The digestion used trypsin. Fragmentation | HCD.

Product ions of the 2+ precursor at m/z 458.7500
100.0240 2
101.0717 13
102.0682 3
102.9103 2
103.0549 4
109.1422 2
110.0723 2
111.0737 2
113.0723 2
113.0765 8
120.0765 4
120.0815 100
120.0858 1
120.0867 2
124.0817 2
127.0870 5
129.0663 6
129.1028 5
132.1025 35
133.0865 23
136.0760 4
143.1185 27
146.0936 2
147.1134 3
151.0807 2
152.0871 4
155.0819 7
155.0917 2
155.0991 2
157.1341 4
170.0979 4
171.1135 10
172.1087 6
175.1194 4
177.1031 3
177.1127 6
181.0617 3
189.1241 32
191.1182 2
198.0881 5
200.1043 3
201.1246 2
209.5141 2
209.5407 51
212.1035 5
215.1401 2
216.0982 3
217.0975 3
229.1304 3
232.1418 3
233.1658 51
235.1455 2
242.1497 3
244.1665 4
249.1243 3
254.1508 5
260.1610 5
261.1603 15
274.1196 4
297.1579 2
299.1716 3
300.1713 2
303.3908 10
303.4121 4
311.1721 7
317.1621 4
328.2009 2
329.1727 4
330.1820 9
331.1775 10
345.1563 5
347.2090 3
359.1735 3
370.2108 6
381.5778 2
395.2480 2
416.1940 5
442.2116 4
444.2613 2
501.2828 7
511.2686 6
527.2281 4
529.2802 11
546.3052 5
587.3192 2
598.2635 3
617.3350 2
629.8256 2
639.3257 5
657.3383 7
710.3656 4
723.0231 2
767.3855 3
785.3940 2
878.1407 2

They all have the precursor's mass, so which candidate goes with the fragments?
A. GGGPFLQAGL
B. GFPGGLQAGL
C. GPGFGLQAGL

Answer: C
The b and y ions that match come to 7 for A, 8 for B and 10 for C.

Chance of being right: 99%
Marked peaks: 120.0815 -> immonium F; 132.1025 -> y1; 189.1241 -> y2; 101.0717 -> immonium Q; 529.2802 -> b6; 171.1135 -> y2-H2O; 331.1775 -> a4; 657.3383 -> b7; 501.2828 -> a6; 155.0819 -> b2; 370.2108 -> y4-H2O; 511.2686 -> b6-H2O; 639.3257 -> b7-H2O; 212.1035 -> b3; 127.0870 -> a2; 260.1610 -> y3; 416.1940 -> b5; 710.3656 -> b8-H2O; 299.1716 -> int(GLQ); 359.1735 -> b4; 767.3855 -> b9-H2O; 242.1497 -> y3-H2O; 785.3940 -> b9